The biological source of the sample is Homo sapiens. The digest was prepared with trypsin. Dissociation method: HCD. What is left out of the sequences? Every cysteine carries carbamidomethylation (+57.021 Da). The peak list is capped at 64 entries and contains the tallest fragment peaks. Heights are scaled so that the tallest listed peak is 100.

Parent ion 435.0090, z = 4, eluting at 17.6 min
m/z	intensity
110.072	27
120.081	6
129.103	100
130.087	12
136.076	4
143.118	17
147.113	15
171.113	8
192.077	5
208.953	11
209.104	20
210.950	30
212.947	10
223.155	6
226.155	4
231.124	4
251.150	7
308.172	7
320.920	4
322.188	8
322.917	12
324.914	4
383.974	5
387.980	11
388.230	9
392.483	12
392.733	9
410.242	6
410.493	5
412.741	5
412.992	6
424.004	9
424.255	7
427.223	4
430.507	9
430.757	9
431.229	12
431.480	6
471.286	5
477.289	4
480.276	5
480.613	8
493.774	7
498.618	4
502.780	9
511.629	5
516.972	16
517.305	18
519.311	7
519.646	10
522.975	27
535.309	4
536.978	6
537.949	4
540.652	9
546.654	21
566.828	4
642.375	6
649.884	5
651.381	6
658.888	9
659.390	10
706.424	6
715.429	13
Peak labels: 147.113 y1 +K, 502.780 y8²⁺, 566.828 y9²⁺ +K, 658.888 y11²⁺ +AL, 715.429 y12²⁺ +L, 477.289 y12³⁺, 522.975 y13³⁺ +H, 392.483 y13⁴⁺, 546.654 y14³⁺ +A, 410.242 y14⁴⁺, 171.113 b2 +VA, 308.172 b3 +H, 129.103 y1-H2O, 130.087 y1-NH3, 143.118 a2, 430.507 parent-H2O⁴⁺, 430.757 parent-NH3⁴⁺, 322.188 AHL internal, 110.072 immonium H, 392.733 y13⁴⁺ M+1, 410.493 y14⁴⁺ M+1, 659.390 y11²⁺ M+1
Candidate: VAHLALKHRQGKNHK (99%)
Calculated mass: 1736.0070 Da | Intensity explained: 51% | Species: Homo sapiens | Order not fixed by the main ion series: A5-L6, H8-H14